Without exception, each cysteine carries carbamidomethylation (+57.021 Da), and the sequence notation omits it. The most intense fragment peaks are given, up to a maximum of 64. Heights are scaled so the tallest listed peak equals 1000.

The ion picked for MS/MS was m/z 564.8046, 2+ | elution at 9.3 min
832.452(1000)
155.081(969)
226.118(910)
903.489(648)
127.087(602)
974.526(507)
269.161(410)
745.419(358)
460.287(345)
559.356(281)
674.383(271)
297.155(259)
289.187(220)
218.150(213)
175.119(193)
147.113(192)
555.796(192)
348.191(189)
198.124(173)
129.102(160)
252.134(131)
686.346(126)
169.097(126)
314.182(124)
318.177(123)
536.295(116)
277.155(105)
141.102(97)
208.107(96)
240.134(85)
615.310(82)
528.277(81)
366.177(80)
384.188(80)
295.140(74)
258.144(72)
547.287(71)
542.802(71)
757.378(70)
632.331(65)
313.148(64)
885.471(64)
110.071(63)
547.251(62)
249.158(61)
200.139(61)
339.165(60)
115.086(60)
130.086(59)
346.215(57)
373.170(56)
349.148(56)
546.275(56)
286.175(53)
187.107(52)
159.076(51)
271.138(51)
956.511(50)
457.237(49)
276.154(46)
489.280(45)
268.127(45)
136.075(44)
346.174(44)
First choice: GPAASADVK(gg)AK (firm)
Modified residues: a diglycine remnant of ubiquitin on K9 | Formula: C47H81N15O17 | Precursor mass error: +1.0 ppm | Intensity explained: 78% | Bonds covered: 10 of 10 | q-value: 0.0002 | Precursor neutral mass: 1127.595 Da | Order taken from the database: none
Fragment annotation: 147.113 [y1], 218.150 [y2], 460.287 [y3], 559.356 [y4], 674.383 [y5], 745.419 [y6], 832.452 [y7], 903.489 [y8], 974.526 [y9], 536.295 [y10^2+], 155.081 [b2], 226.118 [b3], 297.155 [b4], 384.188 [b5], 129.102 [y1-H2O], 130.086 [y1-NH3], 200.139 [y2-H2O], 885.471 [y8-H2O], 956.511 [y9-H2O], 208.107 [b3-H2O], 366.177 [b5-H2O], 127.087 [a2], 198.124 [a3], 269.161 [a4], 555.796 [parent-H2O^2+], 141.102 [internal PA-CO], 159.076 [internal AS], 169.097 [internal PA], 240.134 [internal PAA], 314.182 [internal K(gg)A], 373.170 [internal SADV], 457.237 [internal DVK(gg)], 528.277 [internal ADVK(gg)]

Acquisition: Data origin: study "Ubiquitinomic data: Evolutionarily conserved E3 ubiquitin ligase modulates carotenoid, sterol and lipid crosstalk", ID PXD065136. The sample derives from Phaffia rhodozyma. Proteins were extracted from 12 h cultures in urea buffer, alkylated with iodoacetamide, digested with trypsin and desalted on C18. K-ε-GG peptides were enriched by antibody. Analysis used nanoLC C18 on a Q Exactive HF-X in positive mode, DDA top20 with HCD. Digest: trypsin. MS instrument: Q Exactive HF-X | fragmentation: HCD.